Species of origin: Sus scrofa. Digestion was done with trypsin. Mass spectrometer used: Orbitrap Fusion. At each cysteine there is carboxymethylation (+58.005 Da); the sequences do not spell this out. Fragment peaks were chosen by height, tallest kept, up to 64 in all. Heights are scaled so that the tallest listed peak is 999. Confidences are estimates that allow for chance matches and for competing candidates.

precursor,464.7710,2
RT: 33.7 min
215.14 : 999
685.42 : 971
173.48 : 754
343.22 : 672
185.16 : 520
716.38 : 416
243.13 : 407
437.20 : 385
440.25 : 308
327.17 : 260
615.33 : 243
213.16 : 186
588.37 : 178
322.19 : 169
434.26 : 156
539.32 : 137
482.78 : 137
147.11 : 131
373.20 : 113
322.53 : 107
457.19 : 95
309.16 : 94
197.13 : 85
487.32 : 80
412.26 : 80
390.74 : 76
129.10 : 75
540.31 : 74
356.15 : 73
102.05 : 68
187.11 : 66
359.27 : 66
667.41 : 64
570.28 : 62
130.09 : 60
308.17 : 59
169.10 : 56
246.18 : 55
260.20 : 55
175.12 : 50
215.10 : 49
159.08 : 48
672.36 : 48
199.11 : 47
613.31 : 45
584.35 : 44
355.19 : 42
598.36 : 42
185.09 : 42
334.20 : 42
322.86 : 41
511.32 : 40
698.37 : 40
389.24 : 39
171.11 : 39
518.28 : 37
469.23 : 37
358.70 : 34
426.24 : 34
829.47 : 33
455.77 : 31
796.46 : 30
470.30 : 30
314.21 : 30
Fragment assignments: {"y1 +K": 147.11, "y2 +I": 260.20, "y3 +E": 389.24, "y4 +E": 518.28, "y5 +P": 615.33, "y5^2": 308.17, "y6 +T": 716.38, "y6^2": 358.70, "y7 +I": 829.47, "b2 +VI": 213.16, "b3 +T": 314.21, "y1-H2O": 129.10, "y1-NH3": 130.09, "y6-H2O": 698.37, "a2": 185.16, "precursor-H2O^2": 455.77, "internal-PEE": 356.15, "internal-TPEE": 457.19, "internal-PEEI": 469.23, "immonium E": 102.05}
ID: VITPEEIK
Certainty: 0.99
Modifications: none; Molecular formula: C42H73N9O14; Mass error: -0.3 ppm; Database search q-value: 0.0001; Stretches of unproven order: none
Probably co-isolated: LEPTQIVK, 2+, precursor 464.28. Ions: b2 243.13, y2 246.18, y3 359.27, y4 487.32, y5 588.37, y6 685.42